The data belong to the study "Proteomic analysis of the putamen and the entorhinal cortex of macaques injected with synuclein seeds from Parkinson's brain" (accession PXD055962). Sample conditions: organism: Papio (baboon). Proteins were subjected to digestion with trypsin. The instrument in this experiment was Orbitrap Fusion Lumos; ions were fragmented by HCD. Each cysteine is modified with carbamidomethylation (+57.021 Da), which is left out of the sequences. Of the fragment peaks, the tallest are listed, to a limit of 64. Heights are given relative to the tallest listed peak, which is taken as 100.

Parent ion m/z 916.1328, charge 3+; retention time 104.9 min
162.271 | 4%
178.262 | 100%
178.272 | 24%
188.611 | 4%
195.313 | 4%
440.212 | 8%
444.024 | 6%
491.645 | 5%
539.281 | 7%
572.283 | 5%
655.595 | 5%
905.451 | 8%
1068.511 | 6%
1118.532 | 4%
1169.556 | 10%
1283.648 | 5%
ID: ENPVVPIGCLATAAALTYGLYSFYR (0.90)
Error: -2.6 ppm; Explained intensity: 22%; Cleavages seen: 6 of 24; Protein match: HIG1 hypoxia inducible domain family member 2A (HIGD2A, A0A8I5MWD5); Protein positions: 45-69
Peaks accounted for:
162.271 | 4% "unassigned"
178.262 | 100% "unassigned"
178.272 | 24% "unassigned"
188.611 | 4% "unassigned"
195.313 | 4% "unassigned"
440.212 | 8% "b(4)"
444.024 | 6% "unassigned"
491.645 | 5% "unassigned"
539.281 | 7% "b(5)"
572.283 | 5% "y(4)"
655.595 | 5% "unassigned"
905.451 | 8% "y(7)"
1068.511 | 6% "y(8)"
1118.532 | 4% "unassigned"
1169.556 | 10% "y(9)"
1283.648 | 5% "unassigned"